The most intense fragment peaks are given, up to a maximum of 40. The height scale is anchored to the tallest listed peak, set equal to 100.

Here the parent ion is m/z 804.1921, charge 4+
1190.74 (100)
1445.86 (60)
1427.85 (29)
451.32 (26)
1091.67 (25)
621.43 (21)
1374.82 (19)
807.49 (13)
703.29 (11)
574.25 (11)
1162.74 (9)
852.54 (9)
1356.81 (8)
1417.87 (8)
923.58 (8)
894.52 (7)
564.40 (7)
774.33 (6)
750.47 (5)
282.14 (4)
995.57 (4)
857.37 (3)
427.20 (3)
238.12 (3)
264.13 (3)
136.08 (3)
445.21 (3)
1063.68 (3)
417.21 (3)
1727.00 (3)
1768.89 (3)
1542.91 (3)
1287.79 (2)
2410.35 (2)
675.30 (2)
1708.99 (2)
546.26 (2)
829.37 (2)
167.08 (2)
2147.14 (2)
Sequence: (tmtpro)-K(tmtpro)DAPAVPSAPPSYEEATSGEGLK(tmtpro) [99%]
Modified residues: a TMTpro tag on the N-terminus, a TMTpro tag on K1 and a TMTpro tag on K23 | Monoisotopic mass: 3212.7387 Da | Precursor mass error: +0.2 ppm | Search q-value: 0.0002 | Measured neutral mass: 3212.739 Da | Order taken from the database: K1-D2, P4-A5, P11-S12, Y13-A16
Peaks accounted for: b6 at 1190.74; b9 at 1445.86; b9-H2O at 1427.85; y1 at 451.32; b5 at 1091.67; y3 at 621.43; b8 at 1374.82; y5 at 807.49; int PPSYEE at 703.29; int PPSYE at 574.25; a6 at 1162.74; b2 at 852.54; b8-H2O at 1356.81; a9 at 1417.87; b3 at 923.58; y6 at 894.52; y2 at 564.40; y4 at 750.47; int PPS at 282.14; y7 at 995.57; int PPS-H2O at 264.13; imm Y at 136.08; int PPSY at 445.21; a5 at 1063.68; b12 at 1727.00; y14 at 1768.89; b10 at 1542.91; b7 at 1287.79; b12-H2O at 1708.99

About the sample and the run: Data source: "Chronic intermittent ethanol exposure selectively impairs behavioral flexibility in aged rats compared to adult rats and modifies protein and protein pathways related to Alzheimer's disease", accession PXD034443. The sample comes from Rattus norvegicus. Sample conditions: material: hippocampus; time: aged (70 weeks old at start); tmt mix: ethanol gavage and water gavage rats; fraction: 24. Enzyme used for proteolysis: trypsin. Run on Q Exactive HF.